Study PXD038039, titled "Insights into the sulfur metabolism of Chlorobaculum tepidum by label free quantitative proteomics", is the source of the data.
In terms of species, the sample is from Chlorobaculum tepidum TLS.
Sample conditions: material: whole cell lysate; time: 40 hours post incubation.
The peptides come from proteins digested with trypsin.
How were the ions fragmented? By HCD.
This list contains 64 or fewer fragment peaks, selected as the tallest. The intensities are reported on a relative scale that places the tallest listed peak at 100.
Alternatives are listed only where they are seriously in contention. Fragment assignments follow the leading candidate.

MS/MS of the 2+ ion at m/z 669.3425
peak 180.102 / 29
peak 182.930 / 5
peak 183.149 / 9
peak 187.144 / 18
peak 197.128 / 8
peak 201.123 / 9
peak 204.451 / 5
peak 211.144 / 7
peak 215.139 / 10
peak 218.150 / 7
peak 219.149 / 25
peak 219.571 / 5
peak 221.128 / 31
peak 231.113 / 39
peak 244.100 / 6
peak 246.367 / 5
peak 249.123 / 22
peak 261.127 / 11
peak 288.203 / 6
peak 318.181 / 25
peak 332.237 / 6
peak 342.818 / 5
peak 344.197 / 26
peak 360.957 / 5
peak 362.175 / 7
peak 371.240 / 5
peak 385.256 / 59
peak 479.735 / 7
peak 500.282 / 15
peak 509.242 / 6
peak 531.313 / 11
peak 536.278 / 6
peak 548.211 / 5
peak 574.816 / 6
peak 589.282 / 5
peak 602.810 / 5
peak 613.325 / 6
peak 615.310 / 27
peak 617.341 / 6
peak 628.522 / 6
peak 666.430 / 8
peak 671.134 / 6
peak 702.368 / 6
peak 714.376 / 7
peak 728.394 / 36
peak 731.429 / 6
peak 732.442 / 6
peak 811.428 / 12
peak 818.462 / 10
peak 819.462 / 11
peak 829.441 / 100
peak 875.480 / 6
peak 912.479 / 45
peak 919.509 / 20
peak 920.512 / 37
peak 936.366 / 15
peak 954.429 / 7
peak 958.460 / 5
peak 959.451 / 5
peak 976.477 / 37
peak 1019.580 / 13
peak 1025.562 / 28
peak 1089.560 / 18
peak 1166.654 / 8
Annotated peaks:
187.144: TL-CO internal
197.128: TL-H2O internal
215.139: TL internal
221.128: a2
231.113: b2-H2O
249.123: b2
261.127: LM[Oxidation] internal
344.197: b3-H2O
362.175: TLM[Oxidation] internal
385.256: y3
479.735: y8-H2O(2+)
500.282: y4
509.242: b4
536.278: y9-H2O(2+)
602.810: b10-H2O(2+)
615.310: y5
728.394: y6
811.428: y7-H2O
829.441: y7
912.479: y8-CH4SO
958.460: y8-H2O
959.451: y8-NH3
976.477: y8
1025.562: y9-CH4SO
1089.560: y9
First choice: FTLM[Oxidation]TLDDLRP
Match confidence: 99%
Formula: C59H96N14O19S | Precursor mass error: +0.6 ppm | Explained intensity: 61% | Backbone bonds with an ion: 7 of 10
Apparently also in the isolation window: GLFVTSSIAEIAK [z=2] - y2 218.150, b3 318.181, y5 531.313, y7 731.429, y8 818.462, y9 919.509